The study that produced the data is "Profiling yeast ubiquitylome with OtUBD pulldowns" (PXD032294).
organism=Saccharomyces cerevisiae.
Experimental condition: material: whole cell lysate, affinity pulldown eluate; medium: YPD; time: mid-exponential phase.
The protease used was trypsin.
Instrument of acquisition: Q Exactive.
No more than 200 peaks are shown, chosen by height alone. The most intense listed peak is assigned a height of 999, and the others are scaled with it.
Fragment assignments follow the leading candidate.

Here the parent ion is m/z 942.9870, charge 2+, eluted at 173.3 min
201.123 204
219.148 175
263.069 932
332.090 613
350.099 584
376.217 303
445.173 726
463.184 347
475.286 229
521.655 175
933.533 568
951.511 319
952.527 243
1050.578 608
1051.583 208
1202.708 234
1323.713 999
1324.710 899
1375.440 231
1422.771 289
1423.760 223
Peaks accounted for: internal SL 201.123; b2 263.069; b3-H2O 332.090; b3 350.099; y4 376.217; b4-H2O 445.173; b4 463.184; y5 475.286; y9 951.511; y10 1050.578; y10 13C 1051.583; y13 1323.713; y13 13C 1324.710; y14 1422.771
What it could be:
- M[+15.9949]DSLVSSVVSLFEVATGK, 90%
Modifications: oxidation on M1
Monoisotopic mass: 1883.9550 Da
Backbone bonds with an ion: 8 of 17
Taxon: Saccharomyces cerevisiae
Residues whose order the peaks leave open: M1-D2, S6-V8, S10-E13, A15-K18